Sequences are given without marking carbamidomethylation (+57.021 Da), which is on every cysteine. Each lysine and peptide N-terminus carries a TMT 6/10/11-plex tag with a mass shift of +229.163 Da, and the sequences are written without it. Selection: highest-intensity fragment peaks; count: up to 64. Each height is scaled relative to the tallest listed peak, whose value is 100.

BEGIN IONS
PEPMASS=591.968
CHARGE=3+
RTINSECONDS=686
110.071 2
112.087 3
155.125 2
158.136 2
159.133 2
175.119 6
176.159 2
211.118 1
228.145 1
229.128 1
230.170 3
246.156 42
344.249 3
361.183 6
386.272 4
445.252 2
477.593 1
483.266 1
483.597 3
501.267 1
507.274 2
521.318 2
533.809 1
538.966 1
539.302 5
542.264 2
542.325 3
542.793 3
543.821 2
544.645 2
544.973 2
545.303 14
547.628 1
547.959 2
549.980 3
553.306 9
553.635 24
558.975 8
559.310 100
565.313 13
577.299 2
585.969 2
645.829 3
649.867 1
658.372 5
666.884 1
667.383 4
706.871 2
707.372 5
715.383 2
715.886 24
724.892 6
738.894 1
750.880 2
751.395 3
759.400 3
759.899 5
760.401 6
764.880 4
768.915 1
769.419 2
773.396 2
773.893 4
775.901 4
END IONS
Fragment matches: 110.071 is immonium H, 112.087 is immonium R-NH3, 175.119 is y(1), 228.145 is y(2)-H2O, 229.128 is y(2)-NH3, 230.170 is intact tag, 246.156 is y(2), 361.183 is y(3), 386.272 is b(1), 542.793 is y(8)(2+), 559.310 is parent-H3PO4(3+), 577.299 is y(9)-H3PO4(2+), 585.969 is parent-H2O(3+), 645.829 is y(10)-H3PO4(2+), 658.372 is b(8)-H3PO4(2+), 715.886 is b(9)-H3PO4(2+), 764.880 is b(9)(2+)
Rank 1: RHS[+79.9663]GHKGDDAR [99%]
Modifications: phosphorylation on S3 | Calculated monoisotopic mass: 1772.8837 Da | Observed mass: 1772.882 Da | Stretches of unproven order: H2-S3, G4-D8

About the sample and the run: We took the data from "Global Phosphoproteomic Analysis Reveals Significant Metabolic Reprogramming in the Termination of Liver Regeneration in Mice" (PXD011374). The sample was sourced from Mus musculus. The sample: material: liver; extract: phosphopeptides (IMAC enrichment). The protease used was trypsin. MS instrument: Q Exactive Plus | fragmentation: HCD.